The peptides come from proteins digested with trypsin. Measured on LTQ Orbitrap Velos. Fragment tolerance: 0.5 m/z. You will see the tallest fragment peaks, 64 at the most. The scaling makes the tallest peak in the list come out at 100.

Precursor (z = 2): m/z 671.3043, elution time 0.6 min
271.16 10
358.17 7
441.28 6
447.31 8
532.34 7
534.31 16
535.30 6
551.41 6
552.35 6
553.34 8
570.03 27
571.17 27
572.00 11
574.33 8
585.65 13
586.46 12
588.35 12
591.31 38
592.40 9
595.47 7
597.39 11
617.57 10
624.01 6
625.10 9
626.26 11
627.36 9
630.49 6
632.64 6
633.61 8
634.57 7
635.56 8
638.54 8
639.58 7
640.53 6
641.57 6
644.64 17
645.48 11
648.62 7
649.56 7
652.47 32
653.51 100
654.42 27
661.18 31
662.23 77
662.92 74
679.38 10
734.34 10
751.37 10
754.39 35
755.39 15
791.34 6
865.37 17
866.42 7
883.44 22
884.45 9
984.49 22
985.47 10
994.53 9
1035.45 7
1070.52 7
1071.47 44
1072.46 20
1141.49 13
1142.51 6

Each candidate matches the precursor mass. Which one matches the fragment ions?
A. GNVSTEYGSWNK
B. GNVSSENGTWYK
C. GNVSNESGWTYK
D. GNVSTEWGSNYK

A, sequence GNVSTEYGSWNK. Ion matches (b and y): 12 for A, 8 for B, 7 for C and 8 for D.

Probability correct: 0.99
Peak labels:
  662.23 precursor-H2O^2
  1071.47 y9
  591.31 y5
  754.39 y6
  571.17 b6-NH3
  883.44 y7
  984.49 y8
  1072.46 y9 iso1
  865.37 y7-H2O
  534.31 y4
  755.39 y6 iso1
  588.35 b6
  572.00 b6-NH3 iso1
  734.34 b7-NH3
  751.37 b7
  985.47 y8 iso1
  271.16 b3
  592.40 y5 iso1
  884.45 y7 iso1
  447.31 y3
  574.33 y5-NH3
  358.17 b4
  535.30 y4 iso1
  791.34 b8-NH3
  441.28 b5-H2O